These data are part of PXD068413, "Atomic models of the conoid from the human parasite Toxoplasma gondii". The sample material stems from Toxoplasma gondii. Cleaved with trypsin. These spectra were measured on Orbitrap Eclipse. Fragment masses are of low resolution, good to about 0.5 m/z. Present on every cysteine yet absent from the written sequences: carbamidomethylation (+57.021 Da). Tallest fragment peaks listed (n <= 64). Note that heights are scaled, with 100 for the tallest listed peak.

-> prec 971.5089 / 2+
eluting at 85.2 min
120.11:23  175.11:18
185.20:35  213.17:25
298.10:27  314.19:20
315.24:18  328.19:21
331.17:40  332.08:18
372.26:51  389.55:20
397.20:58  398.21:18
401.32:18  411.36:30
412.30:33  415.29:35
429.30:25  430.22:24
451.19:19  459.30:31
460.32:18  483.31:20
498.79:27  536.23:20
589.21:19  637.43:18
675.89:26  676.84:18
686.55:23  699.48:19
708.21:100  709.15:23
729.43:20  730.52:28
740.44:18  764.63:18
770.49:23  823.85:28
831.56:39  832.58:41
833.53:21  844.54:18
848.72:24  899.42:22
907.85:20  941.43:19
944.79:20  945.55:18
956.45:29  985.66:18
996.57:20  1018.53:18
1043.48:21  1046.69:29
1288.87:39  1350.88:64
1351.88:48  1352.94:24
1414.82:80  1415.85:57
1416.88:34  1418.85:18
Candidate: LVDSLPGM(ox)QWLNLSPGAK, probability 0.90
PTMs: oxidation on M8 | Calculated mass: 1941.0030 Da | Backbone bonds with an ion: 8 of 17 | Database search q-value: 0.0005 | Organism: Toxoplasma gondii | Observed mass: 1941.003 Da
Annotation: 372.26 is y4; 459.30 is y5; 686.55 is y7; 985.66 is y9; 1414.82 is y13; 708.21 is y13²⁺; 764.63 is y14²⁺; 213.17 is b2; 328.19 is b3; 415.29 is b4; 397.20 is b4-H2O; 185.20 is a2; 398.21 is b4-H2O+i; 1415.85 is y13+i